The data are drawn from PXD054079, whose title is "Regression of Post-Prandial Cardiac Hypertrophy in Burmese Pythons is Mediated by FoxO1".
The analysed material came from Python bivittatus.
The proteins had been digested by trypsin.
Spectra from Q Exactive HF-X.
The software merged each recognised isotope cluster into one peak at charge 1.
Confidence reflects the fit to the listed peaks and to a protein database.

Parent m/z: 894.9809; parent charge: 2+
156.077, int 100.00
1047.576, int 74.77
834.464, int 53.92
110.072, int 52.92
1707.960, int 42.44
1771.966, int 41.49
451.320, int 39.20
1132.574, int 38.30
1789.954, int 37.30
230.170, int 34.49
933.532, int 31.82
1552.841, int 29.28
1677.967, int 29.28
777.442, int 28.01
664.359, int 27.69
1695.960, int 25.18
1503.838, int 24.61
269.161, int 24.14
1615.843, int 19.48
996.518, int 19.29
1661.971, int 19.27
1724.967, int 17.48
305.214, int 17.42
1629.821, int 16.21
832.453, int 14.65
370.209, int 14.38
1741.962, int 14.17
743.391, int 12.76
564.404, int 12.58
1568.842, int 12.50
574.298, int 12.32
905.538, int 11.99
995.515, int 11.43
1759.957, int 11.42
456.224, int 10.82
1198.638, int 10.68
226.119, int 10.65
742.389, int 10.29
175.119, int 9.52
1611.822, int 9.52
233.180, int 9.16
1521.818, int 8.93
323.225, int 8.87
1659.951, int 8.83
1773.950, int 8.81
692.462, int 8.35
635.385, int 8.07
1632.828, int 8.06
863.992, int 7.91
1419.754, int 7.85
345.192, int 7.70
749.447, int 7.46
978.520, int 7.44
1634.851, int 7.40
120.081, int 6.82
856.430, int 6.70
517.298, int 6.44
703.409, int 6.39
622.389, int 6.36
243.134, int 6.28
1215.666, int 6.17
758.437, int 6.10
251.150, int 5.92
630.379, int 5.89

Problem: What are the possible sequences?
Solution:
- [+304.2071]-GSTNLGVNPAGFTLH | 99%

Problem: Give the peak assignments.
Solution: 156.077 y1, 1047.576 b8, 834.464 b6, 110.072 imm(H), 933.532 b7, 777.442 b5, 664.359 b4, 269.161 y2, 305.214 intact tag, 370.209 y3, 574.298 y5, 905.538 a7, 1198.638 b10-NH3, 226.119 PAG internal, 742.389 y7, 1419.754 b12, 749.447 a5, 120.081 imm(F), 856.430 y8, 1215.666 b10, 251.150 y2-H2O

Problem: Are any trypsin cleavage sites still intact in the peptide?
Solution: No missed sites.

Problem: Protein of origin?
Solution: Alpha-adducin (ADD1, A0A9F2R4E5), residues 209 to 223.

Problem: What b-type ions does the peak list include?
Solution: b4, b5, b6, b7, b8, b10 and b12.